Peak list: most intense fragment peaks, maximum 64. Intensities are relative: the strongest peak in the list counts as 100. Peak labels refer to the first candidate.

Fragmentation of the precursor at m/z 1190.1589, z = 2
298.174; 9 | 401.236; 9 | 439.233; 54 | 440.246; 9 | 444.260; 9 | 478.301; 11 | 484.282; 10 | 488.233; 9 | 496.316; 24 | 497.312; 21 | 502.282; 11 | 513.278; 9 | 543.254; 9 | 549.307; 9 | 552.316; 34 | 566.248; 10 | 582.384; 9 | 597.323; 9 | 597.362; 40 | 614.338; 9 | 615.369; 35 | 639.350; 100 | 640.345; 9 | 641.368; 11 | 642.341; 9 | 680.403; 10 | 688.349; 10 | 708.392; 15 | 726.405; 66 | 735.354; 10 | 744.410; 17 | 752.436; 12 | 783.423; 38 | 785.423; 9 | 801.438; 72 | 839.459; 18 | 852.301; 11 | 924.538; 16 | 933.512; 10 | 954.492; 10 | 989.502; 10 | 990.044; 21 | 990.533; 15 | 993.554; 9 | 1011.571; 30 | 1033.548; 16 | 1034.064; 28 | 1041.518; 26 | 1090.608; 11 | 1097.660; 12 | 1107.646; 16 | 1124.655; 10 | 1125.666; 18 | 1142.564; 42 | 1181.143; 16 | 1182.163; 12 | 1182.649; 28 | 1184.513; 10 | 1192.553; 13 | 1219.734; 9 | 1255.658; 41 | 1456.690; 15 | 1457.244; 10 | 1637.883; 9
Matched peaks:
m/z 401.24: b4
m/z 439.23: y3
m/z 496.32: b5-H2O
m/z 552.32: y4
m/z 597.36: b6-H2O
m/z 615.37: b6
m/z 639.35: y5
m/z 726.41: b7-H2O
m/z 744.41: b7
m/z 752.44: y6
m/z 783.42: b8-H2O
m/z 801.44: b8
m/z 839.46: y7
m/z 933.51: y17++
m/z 954.49: y8
m/z 990.04: y18++
m/z 993.55: b10-H2O
m/z 1011.57: b10
m/z 1033.55: y19++
m/z 1041.52: y9
m/z 1124.66: b11
m/z 1142.56: y10
m/z 1181.14: precursor-H2O++
m/z 1219.73: b12-H2O
m/z 1255.66: y11
Best match: SILSITEGPLILTSDSLSLYTR
Confidence in the match: near certain
Modified residues: none
Elemental formula: C106H179N25O36
Mass error: +3.7 ppm
Bond coverage: 16 of 21
Precursor neutral mass: 2378.303 Da
Order not fixed by the main ion series: S1-L3, P9-L10, Y20-R22

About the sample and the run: The sample originates from Adineta vaga. Conditions of this sample: material: whole animal soluble protein extract. The digest was prepared with trypsin. The instrument in this experiment was timsTOF Pro.